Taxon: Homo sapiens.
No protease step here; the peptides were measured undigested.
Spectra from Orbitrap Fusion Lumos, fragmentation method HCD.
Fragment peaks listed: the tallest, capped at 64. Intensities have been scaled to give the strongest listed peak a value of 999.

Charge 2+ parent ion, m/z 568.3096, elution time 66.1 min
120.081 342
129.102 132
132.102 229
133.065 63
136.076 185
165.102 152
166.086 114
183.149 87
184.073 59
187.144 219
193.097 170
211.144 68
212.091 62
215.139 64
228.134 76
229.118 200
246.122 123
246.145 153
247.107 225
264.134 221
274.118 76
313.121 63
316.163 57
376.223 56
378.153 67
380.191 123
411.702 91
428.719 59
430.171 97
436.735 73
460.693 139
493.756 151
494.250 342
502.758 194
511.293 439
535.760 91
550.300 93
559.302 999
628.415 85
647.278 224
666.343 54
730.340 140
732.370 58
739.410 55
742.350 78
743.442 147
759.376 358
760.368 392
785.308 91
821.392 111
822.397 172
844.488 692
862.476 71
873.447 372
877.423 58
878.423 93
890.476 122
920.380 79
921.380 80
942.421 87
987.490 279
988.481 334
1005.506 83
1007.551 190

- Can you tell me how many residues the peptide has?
  It contains 9 residues.

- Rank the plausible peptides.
  QYTDRLLNI
Estimated confidence: 99%

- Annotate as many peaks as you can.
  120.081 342 unknown
129.102 132 unknown
132.102 229 y1
133.065 63 unknown
136.076 185 imm(Y)
165.102 152 unknown
166.086 114 unknown
183.149 87 unknown
184.073 59 unknown
187.144 219 unknown
193.097 170 unknown
211.144 68 unknown
212.091 62 unknown
215.139 64 unknown
228.134 76 y2-H2O
229.118 200 y2-NH3
246.122 123 unknown
246.145 153 y2
247.107 225 unknown
264.134 221 a2
274.118 76 b2-H2O
313.121 63 unknown
316.163 57 unknown
376.223 56 unknown
378.153 67 unknown
380.191 123 b6-H2O^2
411.702 91 unknown
428.719 59 unknown
430.171 97 unknown
436.735 73 b7-H2O^2
460.693 139 unknown
493.756 151 b8-H2O^2
494.250 342 b8-NH3^2
502.758 194 b8^2
511.293 439 unknown
535.760 91 unknown
550.300 93 unknown
559.302 999 parent-H2O^2
628.415 85 y5
647.278 224 b5-NH3
666.343 54 unknown
730.340 140 unknown
732.370 58 unknown
739.410 55 unknown
742.350 78 unknown
743.442 147 y6
759.376 358 b6-H2O
760.368 392 b6-NH3
785.308 91 unknown
821.392 111 unknown
822.397 172 unknown
844.488 692 y7
862.476 71 a7
873.447 372 b7-NH3
877.423 58 unknown
878.423 93 unknown
890.476 122 b7
920.380 79 unknown
921.380 80 unknown
942.421 87 unknown
987.490 279 b8-NH3
988.481 334 unknown
1005.506 83 unknown
1007.551 190 y8

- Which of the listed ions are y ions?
  y1, y2, y5, y6, y7 and y8.

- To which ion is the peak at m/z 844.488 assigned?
  mz=844.488; ion=y7; description=the last 7 residues (TDRLLNI), charge 1+

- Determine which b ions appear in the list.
  b7 and b8.